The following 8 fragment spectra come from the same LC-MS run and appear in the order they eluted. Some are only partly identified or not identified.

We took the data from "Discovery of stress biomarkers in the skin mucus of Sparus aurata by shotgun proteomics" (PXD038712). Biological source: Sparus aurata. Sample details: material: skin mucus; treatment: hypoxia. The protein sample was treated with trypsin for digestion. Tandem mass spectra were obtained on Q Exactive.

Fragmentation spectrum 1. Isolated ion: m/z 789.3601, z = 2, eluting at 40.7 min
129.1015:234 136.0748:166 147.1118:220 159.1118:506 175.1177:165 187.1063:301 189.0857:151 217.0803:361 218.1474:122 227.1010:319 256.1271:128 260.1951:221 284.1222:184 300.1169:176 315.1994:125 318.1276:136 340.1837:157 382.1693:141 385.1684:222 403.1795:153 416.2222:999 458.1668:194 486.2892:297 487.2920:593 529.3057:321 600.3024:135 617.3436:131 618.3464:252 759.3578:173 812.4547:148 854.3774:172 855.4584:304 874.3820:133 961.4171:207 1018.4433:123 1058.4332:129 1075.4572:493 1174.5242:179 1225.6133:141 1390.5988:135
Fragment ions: y(1) +R 175.1177, y(4) +PGS 416.2222, y(5) +I 529.3057, y(7) +DD 759.3578, y(8) +D 874.3820, y(9) +S 961.4171, y(10) +N 1075.4572, y(11) +V 1174.5242, y(13) +SE 1390.5988, b(2) +SV 187.1063, b(4) +SE 403.1795, y(10)-NH3 1058.4332, b(3)-H2O 256.1271, b(4)-H2O 385.1684, a(2) 159.1118, SE-CO internal 189.0857, SE internal 217.0803
Rank 1: SVSEVNSDDDIPGSR as its M+1 isotope
Confidence: probable, 90%
Formula: C62H101N19O29 | Order not fixed by the main ion series: S1-V2, S3-E4, P12-S14

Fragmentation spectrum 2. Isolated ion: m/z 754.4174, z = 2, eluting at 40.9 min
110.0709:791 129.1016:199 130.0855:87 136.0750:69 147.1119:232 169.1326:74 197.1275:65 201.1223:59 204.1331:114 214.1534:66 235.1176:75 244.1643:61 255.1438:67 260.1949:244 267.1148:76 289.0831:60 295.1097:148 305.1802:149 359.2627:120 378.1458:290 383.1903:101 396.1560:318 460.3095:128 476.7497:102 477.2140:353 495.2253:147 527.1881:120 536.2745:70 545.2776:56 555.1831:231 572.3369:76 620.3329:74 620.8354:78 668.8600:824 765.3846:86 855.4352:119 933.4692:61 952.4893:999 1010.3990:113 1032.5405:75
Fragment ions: no assignments
Rank 1: unassigned

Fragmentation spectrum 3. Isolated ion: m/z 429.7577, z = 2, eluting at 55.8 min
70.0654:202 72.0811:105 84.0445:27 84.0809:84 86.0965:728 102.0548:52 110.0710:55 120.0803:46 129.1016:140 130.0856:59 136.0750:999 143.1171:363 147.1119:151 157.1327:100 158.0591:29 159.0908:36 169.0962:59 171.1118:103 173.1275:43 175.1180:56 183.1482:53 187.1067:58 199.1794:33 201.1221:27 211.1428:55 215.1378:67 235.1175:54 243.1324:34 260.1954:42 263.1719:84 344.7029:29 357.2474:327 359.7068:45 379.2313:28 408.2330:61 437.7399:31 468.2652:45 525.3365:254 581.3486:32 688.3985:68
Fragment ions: y(1) +K 147.1119, y(2) +L 260.1954, y(3) +P 357.2474, y(5) +PA 525.3365, y(5) 2+ 263.1719, y(6) +Y 688.3985, y(6) 2+ 344.7029, b(2) +GL 171.1118, y(1)-H2O 129.1016, y(1)-NH3 130.0856, a(2) 143.1171, PA internal 169.0962, PL-CO internal 183.1482, PL internal 211.1428, PAPL internal 379.2313, immonium P 70.0654, immonium K-NH3 84.0809, immonium L/I 86.0965, immonium Y 136.0750
Rank 1: GLYPAPLK
Confidence: favoured, 75%
Not ruled out: something unlisted [outside chance, 25%]

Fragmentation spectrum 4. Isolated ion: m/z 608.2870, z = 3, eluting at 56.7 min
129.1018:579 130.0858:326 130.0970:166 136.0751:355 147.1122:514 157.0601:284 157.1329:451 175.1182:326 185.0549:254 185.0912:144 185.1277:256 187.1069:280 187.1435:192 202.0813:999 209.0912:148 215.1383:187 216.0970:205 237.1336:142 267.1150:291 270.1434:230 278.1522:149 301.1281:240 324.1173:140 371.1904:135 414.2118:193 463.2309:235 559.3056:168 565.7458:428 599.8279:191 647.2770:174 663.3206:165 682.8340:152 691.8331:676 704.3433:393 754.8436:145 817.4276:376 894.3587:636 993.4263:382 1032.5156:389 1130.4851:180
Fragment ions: y(1) +K 147.1122, y(2) +M 278.1522, y(4) +GQ 463.2309, y(8) 894.3587, y(9) +V 993.4263, y(10) +H 1130.4851, y(10) 2+ 565.7458, y(11) 2+ +Y 647.2770, b(2) +SN 202.0813, y(1)-H2O 129.1018, y(1)-NH3 130.0858, b(2)-NH3 185.0549, LYH internal 414.2118, immonium Y 136.0751
Rank 1: SNLTLYHVSDNDGQMK as its M+1 isotope
Confidence: probable, 90%
Formula: C76H120N22O28S | Order not fixed by the main ion series: S1-N2, L3-L5, S9-D12, G13-Q14

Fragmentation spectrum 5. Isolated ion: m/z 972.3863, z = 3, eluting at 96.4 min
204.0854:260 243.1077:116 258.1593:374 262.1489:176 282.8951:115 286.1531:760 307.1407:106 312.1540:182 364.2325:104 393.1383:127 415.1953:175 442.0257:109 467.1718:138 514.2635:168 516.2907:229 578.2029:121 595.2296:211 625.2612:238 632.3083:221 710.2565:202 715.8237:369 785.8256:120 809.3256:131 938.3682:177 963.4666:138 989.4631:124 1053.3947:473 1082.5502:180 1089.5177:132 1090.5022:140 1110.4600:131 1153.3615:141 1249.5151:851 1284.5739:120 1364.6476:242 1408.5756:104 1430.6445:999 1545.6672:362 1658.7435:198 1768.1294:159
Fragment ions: no assignments
Rank 1: no confident match

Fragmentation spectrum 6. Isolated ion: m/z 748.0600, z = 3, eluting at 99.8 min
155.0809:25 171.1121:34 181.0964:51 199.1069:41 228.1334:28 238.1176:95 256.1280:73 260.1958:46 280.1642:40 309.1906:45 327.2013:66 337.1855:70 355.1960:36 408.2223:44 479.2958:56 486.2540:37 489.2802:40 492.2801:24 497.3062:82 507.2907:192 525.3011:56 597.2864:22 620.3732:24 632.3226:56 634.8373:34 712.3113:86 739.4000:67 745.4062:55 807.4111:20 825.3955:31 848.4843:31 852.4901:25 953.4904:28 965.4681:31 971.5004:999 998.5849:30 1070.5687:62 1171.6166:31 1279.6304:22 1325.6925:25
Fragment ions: no assignments
Rank 1: no peptide assigned
Seems to contain ions of: GLGPTVPELGAEDLK [z=2] - b(2) 171.1121, b(3) 228.1334, y(2) 260.1958, b(6) 525.3011, y(6) 632.3226, y(7) 745.4062, y(9) 971.5004, y(10) 1070.5687, y(11) 1171.6166, y(13) 1325.6925

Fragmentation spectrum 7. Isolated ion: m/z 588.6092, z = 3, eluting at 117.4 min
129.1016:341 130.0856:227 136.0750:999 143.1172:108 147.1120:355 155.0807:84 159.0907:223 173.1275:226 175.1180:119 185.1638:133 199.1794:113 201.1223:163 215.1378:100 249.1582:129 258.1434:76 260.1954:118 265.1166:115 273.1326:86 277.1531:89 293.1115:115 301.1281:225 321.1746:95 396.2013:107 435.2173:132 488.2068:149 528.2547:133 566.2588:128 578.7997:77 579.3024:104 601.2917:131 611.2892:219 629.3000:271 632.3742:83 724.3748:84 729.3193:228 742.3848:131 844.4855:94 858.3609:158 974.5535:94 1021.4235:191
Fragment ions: no assignments
Rank 1: none found

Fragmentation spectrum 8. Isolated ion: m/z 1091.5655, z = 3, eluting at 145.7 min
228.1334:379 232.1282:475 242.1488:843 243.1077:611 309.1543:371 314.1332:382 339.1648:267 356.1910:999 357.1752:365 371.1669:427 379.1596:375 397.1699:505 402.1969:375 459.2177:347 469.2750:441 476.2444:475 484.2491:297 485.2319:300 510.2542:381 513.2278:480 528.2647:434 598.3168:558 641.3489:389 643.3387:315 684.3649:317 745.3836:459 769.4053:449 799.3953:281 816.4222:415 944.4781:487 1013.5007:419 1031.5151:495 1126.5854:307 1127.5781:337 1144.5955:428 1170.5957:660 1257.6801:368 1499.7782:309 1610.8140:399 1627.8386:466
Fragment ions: no assignments
Rank 1: no confident match